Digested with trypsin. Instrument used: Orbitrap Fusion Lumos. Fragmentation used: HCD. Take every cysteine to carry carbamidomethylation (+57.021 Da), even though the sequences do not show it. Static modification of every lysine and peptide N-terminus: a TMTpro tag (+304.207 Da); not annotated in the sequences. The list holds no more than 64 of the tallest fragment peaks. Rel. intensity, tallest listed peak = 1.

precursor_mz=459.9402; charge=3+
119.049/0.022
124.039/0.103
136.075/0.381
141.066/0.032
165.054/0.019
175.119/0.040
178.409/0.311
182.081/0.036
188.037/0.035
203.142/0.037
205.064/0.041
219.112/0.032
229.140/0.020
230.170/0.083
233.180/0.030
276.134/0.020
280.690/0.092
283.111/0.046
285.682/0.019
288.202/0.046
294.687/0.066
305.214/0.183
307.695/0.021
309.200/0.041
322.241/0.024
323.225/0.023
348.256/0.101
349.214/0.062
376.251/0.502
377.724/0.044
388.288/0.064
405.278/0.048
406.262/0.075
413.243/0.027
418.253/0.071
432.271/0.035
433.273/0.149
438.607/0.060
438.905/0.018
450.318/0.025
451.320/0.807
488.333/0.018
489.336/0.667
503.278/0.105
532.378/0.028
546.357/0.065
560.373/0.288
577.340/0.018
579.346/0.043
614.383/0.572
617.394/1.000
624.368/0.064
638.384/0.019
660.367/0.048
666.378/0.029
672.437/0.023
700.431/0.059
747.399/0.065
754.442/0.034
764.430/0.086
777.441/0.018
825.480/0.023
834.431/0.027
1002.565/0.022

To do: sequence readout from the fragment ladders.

At charge 3+, a precursor m/z of 459.9402 gives a neutral mass of 1376.799 Da.

Here is the y series, read from the C-terminus and starting from water plus a proton (19.018):
y1 451.320: +432.302 = K(+304.21)
y2 614.383: +163.063 = Y
y? 1002.565: +388.182 = residues not identified by this step
Gap between the last y ion and the whole peptide (MH+): 375.24 = A with the terminal +304.21

Beginning at a proton (1.007), read the b ions from the N-terminus:
b1 376.251: +375.244 = A with the terminal +304.21
b2 489.336: +113.085 = L/I
b3 560.373: +71.037 = A
b4 617.394: +57.021 = G
b5 764.430: +147.036 = M(+15.99)
MH+ - H2O - last b ion: 595.37 = a gap (could be K(+304.21) + Y, in either order)

The peptide that matches is AIAGM(ox)YK, with a calculated mass of 1376.798 Da. These steps cannot tell L from I.

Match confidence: confident
Ions assigned:
* 136.075 = imm. Y
* 205.064 = GM(ox) internal
* 305.214 = tag ion
* 307.695 = y2(2+)
* 348.256 = a1
* 376.251 = b1
* 438.607 = precursor-CH4SO(3+)
* 451.320 = y1
* 489.336 = b2
* 532.378 = a3
* 560.373 = b3
* 614.383 = y2
* 617.394 = b4
* 700.431 = b5-CH4SO
* 754.442 = y4-CH4SO
* 764.430 = b5
* 825.480 = y5-CH4SO
* 1002.565 = y6